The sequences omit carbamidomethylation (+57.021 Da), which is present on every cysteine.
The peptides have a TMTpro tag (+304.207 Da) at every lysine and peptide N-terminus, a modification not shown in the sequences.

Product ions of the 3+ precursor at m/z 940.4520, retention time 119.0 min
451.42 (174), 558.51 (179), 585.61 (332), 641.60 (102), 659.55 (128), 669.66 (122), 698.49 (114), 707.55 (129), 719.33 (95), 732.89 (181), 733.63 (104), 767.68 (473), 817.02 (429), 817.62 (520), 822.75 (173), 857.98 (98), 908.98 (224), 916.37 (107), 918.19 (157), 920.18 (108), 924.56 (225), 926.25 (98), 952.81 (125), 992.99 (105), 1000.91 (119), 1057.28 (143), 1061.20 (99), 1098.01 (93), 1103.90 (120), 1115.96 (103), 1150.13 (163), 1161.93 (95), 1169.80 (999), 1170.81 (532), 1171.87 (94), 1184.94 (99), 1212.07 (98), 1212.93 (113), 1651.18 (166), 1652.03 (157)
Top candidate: NLASDFYSDFSVPSTSVGSYESR
ID confidence: 0.60
Could also be: none of these, probability 0.40
Observed mass: 2818.334 Da
Assigned peaks: b7^2 558.51, y11^2 585.61, y5 641.60, b9^2 659.55, y13-H2O^2 669.66, y6 698.49, b11-H2O^2 767.68, b12-H2O^2 817.02, b14^2 918.19, b6 952.81, b7 1115.96, y11 1169.80, y11 isotope 1170.81, b8-H2O 1184.94, b12 1651.18, b12 isotope 1652.03

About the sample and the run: Sampled organism(s): Homo sapiens. The sample: strain: Ramos; material: cells. Digestion of the proteins employed trypsin. Precursors were fragmented using CID. Fragments were measured at unit resolution, so match them within 0.5 m/z.